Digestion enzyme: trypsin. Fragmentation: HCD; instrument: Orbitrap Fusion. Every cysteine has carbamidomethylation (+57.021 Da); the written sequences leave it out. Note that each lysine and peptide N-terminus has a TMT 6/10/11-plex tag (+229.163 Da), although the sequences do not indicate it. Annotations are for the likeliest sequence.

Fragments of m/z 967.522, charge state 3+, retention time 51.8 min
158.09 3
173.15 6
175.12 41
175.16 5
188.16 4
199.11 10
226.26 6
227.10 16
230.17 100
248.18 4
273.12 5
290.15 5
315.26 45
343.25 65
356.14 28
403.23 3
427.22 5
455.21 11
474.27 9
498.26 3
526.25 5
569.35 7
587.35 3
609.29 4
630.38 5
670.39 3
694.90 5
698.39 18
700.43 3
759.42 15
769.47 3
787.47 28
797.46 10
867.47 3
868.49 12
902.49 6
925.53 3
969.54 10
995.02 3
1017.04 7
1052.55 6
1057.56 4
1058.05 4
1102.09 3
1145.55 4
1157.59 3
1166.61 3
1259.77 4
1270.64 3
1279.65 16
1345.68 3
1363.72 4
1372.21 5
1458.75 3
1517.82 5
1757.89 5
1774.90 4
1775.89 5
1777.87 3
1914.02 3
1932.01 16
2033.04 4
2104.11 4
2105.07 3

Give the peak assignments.
158.09 → y1-NH3+
175.12 → y1+
199.11 → internal-TP
227.10 → internal-PE
230.17 → whole tag
273.12 → y2-NH3+
290.15 → y2+
315.26 → a1+
343.25 → b1+
356.14 → internal-PEE
403.23 → y3+
455.21 → internal-PEEV
474.27 → y4+
526.25 → internal-PEEVA
569.35 → b3+
587.35 → y5+
630.38 → y9++
670.39 → a4+
694.90 → y10++
698.39 → b4+
700.43 → y6+
759.42 → y11++
769.47 → y7-H2O+
787.47 → y7+
797.46 → b5+
867.47 → y13++
868.49 → b6+
902.49 → y8+
969.54 → b7+
1017.04 → y16++
1052.55 → y17++
1057.56 → b15++
1102.09 → y18++
1157.59 → b17++
1166.61 → y19++
1259.77 → y9+
1270.64 → y21-H2O++
1279.65 → y21++
1363.72 → b21++
1517.82 → y11+
1914.02 → y15-H2O+
1932.01 → y15+
2033.04 → y16+
2104.11 → y17+

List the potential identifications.
LPEEVATPTTDEEKDSLIAIDR (confidence 99%)

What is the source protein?
DNA-directed RNA polymerase I subunit RPA1 (POLR1A, O95602), residues 351 to 372.

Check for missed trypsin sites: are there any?
The peptide has 1, after K14.

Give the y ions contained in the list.
y1, y2, y3, y4, y5, y6, y7, y8, y9, y10, y11, y13, y15, y16, y17, y18, y19 and y21.